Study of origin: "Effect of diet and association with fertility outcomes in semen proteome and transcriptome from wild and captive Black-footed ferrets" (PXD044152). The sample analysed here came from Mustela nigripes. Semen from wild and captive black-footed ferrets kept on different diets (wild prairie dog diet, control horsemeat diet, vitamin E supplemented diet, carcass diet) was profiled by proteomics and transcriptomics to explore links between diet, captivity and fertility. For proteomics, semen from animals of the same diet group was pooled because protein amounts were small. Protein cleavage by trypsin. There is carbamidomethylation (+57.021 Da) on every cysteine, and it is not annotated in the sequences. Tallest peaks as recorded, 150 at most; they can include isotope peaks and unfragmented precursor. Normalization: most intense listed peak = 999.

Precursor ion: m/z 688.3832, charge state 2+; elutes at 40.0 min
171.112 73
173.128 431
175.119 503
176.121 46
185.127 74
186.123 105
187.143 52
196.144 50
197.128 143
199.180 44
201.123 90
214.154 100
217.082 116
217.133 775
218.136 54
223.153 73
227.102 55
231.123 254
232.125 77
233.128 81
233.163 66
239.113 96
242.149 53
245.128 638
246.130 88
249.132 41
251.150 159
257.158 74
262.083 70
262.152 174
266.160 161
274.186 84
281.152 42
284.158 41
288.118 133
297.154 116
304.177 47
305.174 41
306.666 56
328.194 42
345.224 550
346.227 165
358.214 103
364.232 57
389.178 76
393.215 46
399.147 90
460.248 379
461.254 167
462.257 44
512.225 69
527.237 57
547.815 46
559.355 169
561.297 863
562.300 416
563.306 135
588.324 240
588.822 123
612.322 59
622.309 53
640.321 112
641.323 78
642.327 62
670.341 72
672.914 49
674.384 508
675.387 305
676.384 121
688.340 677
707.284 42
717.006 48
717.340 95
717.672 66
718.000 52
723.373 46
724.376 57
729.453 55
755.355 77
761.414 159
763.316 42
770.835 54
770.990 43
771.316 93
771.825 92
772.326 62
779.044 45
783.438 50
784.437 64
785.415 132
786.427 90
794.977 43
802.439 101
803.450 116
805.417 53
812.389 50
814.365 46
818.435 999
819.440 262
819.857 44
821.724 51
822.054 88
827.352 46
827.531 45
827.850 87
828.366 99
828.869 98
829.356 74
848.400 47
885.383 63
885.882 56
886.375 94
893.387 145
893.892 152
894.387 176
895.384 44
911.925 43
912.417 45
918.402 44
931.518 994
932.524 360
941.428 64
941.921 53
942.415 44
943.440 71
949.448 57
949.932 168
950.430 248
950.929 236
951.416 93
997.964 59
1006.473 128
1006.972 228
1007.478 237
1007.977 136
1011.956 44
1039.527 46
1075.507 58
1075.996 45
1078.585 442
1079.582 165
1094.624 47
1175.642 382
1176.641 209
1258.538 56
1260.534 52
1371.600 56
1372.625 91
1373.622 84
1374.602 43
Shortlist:
* SIPFLGSDVSVVR [0.99]
PTMs: none
Calculated mass: 1374.7507 Da
Precursor error: +0.8 ppm
Matched intensity: 32%
Protein: Saccharopine dehydrogenase-like oxidoreductase (SCCPDH, M3YWJ7)
Neutral mass: 1374.752 Da
Cleavage: one end was not made by the enzyme
Interpreted peaks:
175.119  y1
274.186  y2
559.355  y5
674.384  y6
761.414  y7
818.435  y8
931.518  y9
1078.585  y10
1175.642  y11
588.324  y11++
201.123  b2
257.158  y2-NH3
173.128  a2
358.214  int(IPF)
176.121  y1 isotope
588.822  y11++ isotope
675.387  y6 isotope
819.440  y8 isotope
932.524  y9 isotope
1079.582  y10 isotope
1176.641  y11 isotope